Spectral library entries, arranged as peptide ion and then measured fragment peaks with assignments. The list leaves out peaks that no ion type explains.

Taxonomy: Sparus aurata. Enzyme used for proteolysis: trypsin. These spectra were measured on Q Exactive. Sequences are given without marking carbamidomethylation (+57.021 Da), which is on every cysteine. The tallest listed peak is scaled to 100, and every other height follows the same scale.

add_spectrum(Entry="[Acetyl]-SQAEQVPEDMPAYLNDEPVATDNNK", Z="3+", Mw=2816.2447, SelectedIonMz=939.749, productMz=[197.127,230.112,240.096,258.107,301.149,311.133,312.118,329.144,332.159,342.127,375.197,458.185,473.167,490.224,586.244,591.269,641.257,662.307,685.311,858.427,987.470,1102.492,1216.537,1329.622,1492.687,1660.770], int=[11,7,61,51,10,10,8,100,8,47,11,50,15,14,20,17,8,29,28,52,14,11,23,16,10,23], assignment=["internal VP","a2","b2-H2O","b2","a3","b3-H2O","b3-NH3","b3","internal PAY","internal PED","y3","b4","internal PEDM","y4","b5","y5","internal PEDMPA","y6","b6","y8","y9","y10","y11","y12","y13","y15"])
Reliability: fairly confident, 90%

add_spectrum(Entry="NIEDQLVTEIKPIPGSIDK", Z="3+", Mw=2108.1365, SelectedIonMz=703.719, productMz=[147.112,200.138,228.133,262.138,355.122,357.175,373.133,470.223,486.217,616.326,649.368,698.902,826.460,876.985,941.506,954.561,1067.639,1196.682,1297.730,1396.799], int=[24,100,18,10,12,12,20,7,11,50,7,7,40,9,18,11,9,6,24,8], assignment=["y1","a2","b2","y2","internal EDQ-H2O","b3","internal EDQ","internal PGSID","internal IEDQ","y6","y12++","y13++","y8","y16++","y17++","y9","y10","y11","y12","y13"])
Reliability: confident, 99%

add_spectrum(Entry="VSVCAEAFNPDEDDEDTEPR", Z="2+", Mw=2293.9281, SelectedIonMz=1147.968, productMz=[175.118,201.086,232.073,268.164,272.170,331.141,361.115,418.175,432.154,460.184,502.260,617.287,746.331,861.354,976.379,1105.429,1220.445,1317.500,1431.538,1578.612,1649.643,1760.668,1778.684], int=[9,6,11,8,45,8,17,7,7,8,16,7,12,27,11,19,17,100,60,42,36,10,19], assignment=["y1","internal AE","internal CA","b3-H2O","y2","internal VCA","internal CAE","internal SVCA","internal CAEA","internal VCAE","y4","y5","y6","y7","y8","y9","y10","y11","y12","y13","y14","y15-H2O","y15"])
Reliability: confident, 99%

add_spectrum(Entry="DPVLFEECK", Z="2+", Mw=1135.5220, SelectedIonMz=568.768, productMz=[84.044,84.081,86.097,88.039,102.055,120.080,129.102,130.086,133.042,147.112,169.132,185.091,197.127,213.086,307.141,312.153,418.173,436.182,565.225,712.292,825.375,924.437], int=[13,26,100,10,12,16,30,12,9,18,6,16,7,14,9,14,3,4,5,13,11,3], assignment=["Imm-E-H2O","Imm-K-NH3","Imm-L/I","a1","Imm-E","Imm-F","y1-H2O","y1-NH3","Imm-C(cam)","y1","internal PV-CO","a2","internal PV","b2","y2","b3","y3-H2O","y3","y4","y5","y6","y7"])
Reliability: confident, 99%